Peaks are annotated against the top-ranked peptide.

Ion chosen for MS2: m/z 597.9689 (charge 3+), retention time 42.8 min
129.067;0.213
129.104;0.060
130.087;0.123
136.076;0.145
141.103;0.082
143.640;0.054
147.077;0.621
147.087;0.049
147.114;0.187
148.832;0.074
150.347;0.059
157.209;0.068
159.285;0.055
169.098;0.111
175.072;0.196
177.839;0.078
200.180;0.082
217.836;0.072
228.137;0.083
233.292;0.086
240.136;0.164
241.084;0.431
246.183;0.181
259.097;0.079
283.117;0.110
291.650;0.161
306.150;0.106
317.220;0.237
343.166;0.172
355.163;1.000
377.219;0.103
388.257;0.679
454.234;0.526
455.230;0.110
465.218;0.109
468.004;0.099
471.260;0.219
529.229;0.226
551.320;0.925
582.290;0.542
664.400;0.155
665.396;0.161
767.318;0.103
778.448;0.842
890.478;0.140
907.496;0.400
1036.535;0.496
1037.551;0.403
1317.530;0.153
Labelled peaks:
147.11 → y1
246.18 → y2
317.22 → y3
388.26 → y4
551.32 → y5
664.40 → y6
778.45 → y7
907.50 → y8
1036.54 → y9
175.07 → b2
343.17 → b4
529.23 → b6
129.10 → y1-H2O
130.09 → y1-NH3
890.48 → y8-NH3
147.08 → a2
141.10 → internal PA-CO
169.10 → internal PA
228.14 → internal VQ
240.14 → internal PAA
355.16 → internal PAAD
454.23 → internal PAADV
582.29 → internal PAADVQ
136.08 → Imm-Y
Proposed peptide: SSPAADVQEENLYAAVK
Confidence: high, 99%
Formula: C77H122N20O29
Theoretical neutral mass: 1790.8687 Da
Precursor error: +9.0 ppm
Matched intensity: 72%
Taxon: Homo sapiens
Order taken from the database: P3-A4, A5-D6, V7-Q8

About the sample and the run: The sample analysed here came from Homo sapiens. enzyme=trypsin. Fragmentation was carried out by HCD.